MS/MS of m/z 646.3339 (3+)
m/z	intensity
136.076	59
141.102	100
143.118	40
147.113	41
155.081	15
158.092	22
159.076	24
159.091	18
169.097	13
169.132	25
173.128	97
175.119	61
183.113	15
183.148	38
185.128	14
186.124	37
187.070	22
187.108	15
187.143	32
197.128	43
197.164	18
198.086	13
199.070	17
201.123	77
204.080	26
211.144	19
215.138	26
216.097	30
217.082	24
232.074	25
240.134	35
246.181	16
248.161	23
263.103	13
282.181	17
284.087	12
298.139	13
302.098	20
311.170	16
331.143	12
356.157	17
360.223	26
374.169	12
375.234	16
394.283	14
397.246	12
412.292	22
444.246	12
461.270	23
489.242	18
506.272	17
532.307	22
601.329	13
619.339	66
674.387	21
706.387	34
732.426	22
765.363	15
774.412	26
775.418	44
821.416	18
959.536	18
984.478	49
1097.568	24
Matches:
1) K(+57.02)ILFDTEDGEISATNVK (confidence 60%)
2) (+57.02)-KILFDTEDGEISATNVK (confidence 30%)
Measured neutral mass: 1935.980 Da
Annotation, taking the likeliest candidate: 147.113 [y1] | 246.181 [y2] | 360.223 [y3] | 461.270 [y4] | 532.307 [y5] | 619.339 [y6] | 732.426 [y7] | 412.292 [b3] | 674.387 [b5] | 444.246 [y4-NH3] | 601.329 [y6-H2O] | 282.181 [b2-NH3] | 141.102 [b2-H2O 2+] | 394.283 [b3-H2O] | 284.087 [int EDG-H2O] | 302.098 [int EDG] | 374.169 [int SATN]

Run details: The peptides result from digestion with trypsin. The fragments were produced by HCD.